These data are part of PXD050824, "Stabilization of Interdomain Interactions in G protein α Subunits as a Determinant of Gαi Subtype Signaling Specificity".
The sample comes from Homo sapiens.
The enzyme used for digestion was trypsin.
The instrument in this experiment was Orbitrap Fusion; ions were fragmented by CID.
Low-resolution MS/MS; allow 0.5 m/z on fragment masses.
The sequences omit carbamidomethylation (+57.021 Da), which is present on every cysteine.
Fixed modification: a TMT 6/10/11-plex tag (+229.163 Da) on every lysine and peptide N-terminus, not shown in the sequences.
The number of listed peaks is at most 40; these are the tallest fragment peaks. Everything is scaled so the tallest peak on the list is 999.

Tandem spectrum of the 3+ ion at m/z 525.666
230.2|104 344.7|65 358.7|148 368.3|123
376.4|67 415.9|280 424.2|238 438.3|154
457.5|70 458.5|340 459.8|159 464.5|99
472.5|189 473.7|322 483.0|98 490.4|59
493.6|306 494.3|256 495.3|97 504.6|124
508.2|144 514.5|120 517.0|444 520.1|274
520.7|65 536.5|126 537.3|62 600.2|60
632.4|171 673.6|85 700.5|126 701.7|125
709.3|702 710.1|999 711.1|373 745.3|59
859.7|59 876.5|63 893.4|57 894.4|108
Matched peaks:
mz,ion
376.4,y1 +K
504.6,y2 +Q
632.4,y3 +Q
745.3,y4 +I
859.7,y5 +N
358.7,b2^2+ +KE
415.9,b3^2+ +N
472.5,b4^2+ +I
536.5,b5^2+ +Q
600.2,b6^2+ +Q
520.1,precursor-H2O^3+
Proposed sequence: KENIQQK
Posterior probability: 99%
Modifications: only the fixed ones; Calculated mass: 1573.9760 Da; Explained intensity: 21%; Cleavages seen: 5 of 6; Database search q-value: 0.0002; Source protein: Golgin subfamily B member 1 (GOLGB1, Q14789); Location: 2450-2456; Taxon: Homo sapiens